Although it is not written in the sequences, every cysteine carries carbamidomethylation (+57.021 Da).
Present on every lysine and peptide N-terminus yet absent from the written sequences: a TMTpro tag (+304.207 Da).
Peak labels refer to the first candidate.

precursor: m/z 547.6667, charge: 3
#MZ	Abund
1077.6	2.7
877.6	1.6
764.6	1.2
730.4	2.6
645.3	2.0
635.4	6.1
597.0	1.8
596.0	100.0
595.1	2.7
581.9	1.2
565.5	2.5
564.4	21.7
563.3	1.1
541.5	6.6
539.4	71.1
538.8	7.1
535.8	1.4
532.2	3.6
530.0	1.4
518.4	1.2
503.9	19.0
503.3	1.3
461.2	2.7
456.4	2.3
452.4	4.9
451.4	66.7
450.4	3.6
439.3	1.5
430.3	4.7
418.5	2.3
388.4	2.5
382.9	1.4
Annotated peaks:
m/z 451.4: y1 +K
m/z 564.4: y2 +L
m/z 635.4: y3 +A
m/z 764.6: y4 +E
m/z 456.4: y5 2+ +F
m/z 418.5: b1 +L
m/z 730.4: b4 +QPS
m/z 877.6: b5 +F
m/z 503.9: b6 2+ +E
m/z 1077.6: b7 +A
m/z 539.4: b7 2+
m/z 596.0: b8 2+ +L
m/z 430.3: b5-H2O 2+
m/z 452.4: y1 isotope
m/z 565.5: y2 isotope
Best hit: LQPSFEALK
ID confidence: firm
Also possible: none in contention
Elemental formula: C64[13C]14H127N13[15N]4O20
Theoretical neutral mass: 1639.9794 Da
Precursor error: -0.7 ppm
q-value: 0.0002
Protein: Microtubule-actin cross-linking factor 1, isoforms 6/7 (MACF1, O94854)
Residues: 2071-2079
Protein's organism: Homo sapiens

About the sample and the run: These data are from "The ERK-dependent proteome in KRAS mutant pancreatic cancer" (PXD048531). Biological source: Homo sapiens. Digestion: trypsin. These are CID spectra acquired on Orbitrap Fusion Lumos. Fragment tolerance: 0.5 m/z.